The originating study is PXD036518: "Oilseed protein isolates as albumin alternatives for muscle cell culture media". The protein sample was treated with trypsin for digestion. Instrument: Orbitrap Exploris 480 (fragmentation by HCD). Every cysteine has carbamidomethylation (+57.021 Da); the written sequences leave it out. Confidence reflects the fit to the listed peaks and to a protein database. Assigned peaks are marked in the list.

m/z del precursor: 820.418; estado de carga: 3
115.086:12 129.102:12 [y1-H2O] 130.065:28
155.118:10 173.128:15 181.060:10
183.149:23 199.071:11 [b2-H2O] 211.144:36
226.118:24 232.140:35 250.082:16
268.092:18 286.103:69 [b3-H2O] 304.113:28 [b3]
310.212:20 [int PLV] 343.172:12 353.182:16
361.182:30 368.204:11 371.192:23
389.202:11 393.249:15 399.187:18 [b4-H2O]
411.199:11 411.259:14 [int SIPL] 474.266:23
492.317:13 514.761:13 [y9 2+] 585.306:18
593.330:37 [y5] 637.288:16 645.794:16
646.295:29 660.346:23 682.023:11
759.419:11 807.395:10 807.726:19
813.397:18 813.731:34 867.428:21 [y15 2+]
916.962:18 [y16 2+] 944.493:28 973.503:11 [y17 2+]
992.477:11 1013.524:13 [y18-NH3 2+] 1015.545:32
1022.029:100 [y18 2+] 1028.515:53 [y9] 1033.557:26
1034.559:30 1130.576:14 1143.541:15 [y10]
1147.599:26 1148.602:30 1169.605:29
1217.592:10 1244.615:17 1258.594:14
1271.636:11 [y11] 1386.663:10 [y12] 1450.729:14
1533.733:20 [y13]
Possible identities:
- ESSIPLVTVFDKDPSNHPYVSK, probability 99%
PTMs: none
Formula: C111H171N27O36
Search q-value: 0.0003
Measured neutral mass: 2458.232 Da
Order not shown by the fragments: E1-S3, T8-V9, P14-H17, P18-K22